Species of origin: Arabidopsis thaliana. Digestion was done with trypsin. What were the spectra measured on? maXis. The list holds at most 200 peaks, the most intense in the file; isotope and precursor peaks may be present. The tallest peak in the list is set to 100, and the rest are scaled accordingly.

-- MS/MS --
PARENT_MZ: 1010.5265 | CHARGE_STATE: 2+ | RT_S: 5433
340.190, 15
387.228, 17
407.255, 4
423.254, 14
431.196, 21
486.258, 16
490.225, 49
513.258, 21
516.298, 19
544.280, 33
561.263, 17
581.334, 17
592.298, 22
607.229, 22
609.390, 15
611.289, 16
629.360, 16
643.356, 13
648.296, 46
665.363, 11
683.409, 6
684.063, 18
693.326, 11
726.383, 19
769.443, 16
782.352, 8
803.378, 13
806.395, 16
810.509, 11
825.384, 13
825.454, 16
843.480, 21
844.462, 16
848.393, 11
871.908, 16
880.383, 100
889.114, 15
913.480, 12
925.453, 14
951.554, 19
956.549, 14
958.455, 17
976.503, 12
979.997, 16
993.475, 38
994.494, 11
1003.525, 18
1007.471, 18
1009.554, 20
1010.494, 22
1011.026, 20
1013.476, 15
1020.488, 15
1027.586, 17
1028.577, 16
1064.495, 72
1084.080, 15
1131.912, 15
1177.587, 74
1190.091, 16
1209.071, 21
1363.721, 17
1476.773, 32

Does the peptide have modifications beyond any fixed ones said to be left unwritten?
Negative.

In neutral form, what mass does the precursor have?
The calculation (m/z − 1.00728) × 2 returns 2019.038 Da.

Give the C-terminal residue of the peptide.
R = arginine.

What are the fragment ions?
b4 431.196
y4 490.225
b5 544.280
y5 561.263
y6 648.296
b7-H2O 726.383
b8-H2O 825.454
y8 880.383
b9 956.549
y9 993.475
b10 1027.586
y10 1064.495
y11 1177.587
y14 1476.773

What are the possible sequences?
MLADILSVLALTMSAEGER, 99%

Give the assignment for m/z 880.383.
The peak at m/z 880.383 belongs to y8, i.e. the last 8 residues (TMSAEGER), charge 1+.

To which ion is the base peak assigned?
The m/z 880.383 peak is y8, meaning the last 8 residues (TMSAEGER), charge 1+.